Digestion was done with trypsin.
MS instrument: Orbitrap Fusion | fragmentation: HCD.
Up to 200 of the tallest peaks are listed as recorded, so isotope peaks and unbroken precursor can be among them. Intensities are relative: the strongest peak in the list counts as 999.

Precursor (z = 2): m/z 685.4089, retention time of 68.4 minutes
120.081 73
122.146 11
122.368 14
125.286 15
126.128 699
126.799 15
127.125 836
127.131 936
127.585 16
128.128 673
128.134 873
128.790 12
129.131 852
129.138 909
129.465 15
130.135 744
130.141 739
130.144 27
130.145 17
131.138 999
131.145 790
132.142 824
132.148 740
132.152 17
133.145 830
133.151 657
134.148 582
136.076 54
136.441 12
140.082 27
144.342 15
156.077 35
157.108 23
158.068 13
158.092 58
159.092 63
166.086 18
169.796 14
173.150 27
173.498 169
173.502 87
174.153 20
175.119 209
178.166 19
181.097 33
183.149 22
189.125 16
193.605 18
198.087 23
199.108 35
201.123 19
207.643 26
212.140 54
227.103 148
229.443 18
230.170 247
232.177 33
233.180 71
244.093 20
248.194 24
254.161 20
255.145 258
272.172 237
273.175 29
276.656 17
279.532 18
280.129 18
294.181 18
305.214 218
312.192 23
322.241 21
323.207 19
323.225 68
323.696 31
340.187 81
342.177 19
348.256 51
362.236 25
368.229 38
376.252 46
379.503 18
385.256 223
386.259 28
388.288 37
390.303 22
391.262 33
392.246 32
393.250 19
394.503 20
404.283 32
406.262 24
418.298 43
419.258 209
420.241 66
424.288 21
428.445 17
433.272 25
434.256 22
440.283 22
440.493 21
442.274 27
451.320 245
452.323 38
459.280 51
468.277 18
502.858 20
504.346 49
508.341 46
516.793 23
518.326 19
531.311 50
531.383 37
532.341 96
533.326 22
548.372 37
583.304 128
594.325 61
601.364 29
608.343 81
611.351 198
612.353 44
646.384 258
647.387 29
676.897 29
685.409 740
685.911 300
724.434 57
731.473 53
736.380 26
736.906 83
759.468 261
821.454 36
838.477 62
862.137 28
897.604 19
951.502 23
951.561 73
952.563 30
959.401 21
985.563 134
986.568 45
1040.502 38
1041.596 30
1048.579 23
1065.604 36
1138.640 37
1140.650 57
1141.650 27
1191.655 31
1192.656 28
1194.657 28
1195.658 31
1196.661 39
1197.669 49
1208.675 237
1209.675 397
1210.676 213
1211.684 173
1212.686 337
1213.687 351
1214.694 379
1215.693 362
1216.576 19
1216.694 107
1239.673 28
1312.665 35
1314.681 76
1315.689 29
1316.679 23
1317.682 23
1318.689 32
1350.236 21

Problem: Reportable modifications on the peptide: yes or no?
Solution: Yes, it bears a TMTpro tag on the N-terminus.

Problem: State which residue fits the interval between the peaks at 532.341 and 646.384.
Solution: Peak-to-peak difference 114.043; matches asparagine (N), residue mass 114.043.

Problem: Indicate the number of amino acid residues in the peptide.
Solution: The peptide is 9 residues long.

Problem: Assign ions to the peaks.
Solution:
y1 +R: 175.119
y2 +P: 272.172
y3 +I: 385.256
y5 +PE: 611.351
y6 +L: 724.434
y7 +N: 838.477
y8 +I: 951.561
b1 +[+304.2071]-N: 419.258
b2 +I: 532.341
b3 +N: 646.384
b4 +L: 759.468
b6 +PE: 985.563
y1-H2O: 157.108
y1-NH3: 158.092
y2-H2O: 254.161
y2-NH3: 255.145
y3-NH3: 368.229
y5-NH3: 594.325
y7-NH3: 821.454
a1: 391.262
a2: 504.346
a4: 731.473
prec-NH3^2: 676.897
prec^2: 685.409
internal LPE: 340.187
whole tag: 305.214
reporter: 126.128
reporter: 127.125
reporter: 127.131
reporter: 128.128
reporter: 128.134
reporter: 129.131
reporter: 129.138
reporter: 130.135
reporter: 130.141
reporter: 130.144
reporter: 130.145
reporter: 131.138
reporter: 131.145
reporter: 132.142
reporter: 132.148
reporter: 132.152
reporter: 133.145
reporter: 133.151
reporter: 134.148
y2+i: 273.175
y3+i: 386.259
y5+i: 612.353
b3+i: 647.387
prec^2+i: 685.911
y8+i: 952.563
b6+i: 986.568

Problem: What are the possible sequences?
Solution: [+304.2071]-NINLPEIPR (0.99)

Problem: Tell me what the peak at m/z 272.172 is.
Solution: The peak at m/z 272.172 belongs to y2, i.e. the last 2 residues (PR), charge 1+.

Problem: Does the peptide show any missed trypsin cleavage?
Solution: No missed cleavages.

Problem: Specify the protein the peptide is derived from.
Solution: Adaptor related protein complex 3 subunit sigma 2 (Ap3s2, A0A0G2K302), residues 180 to 188; number of other genes with the same peptide: 1.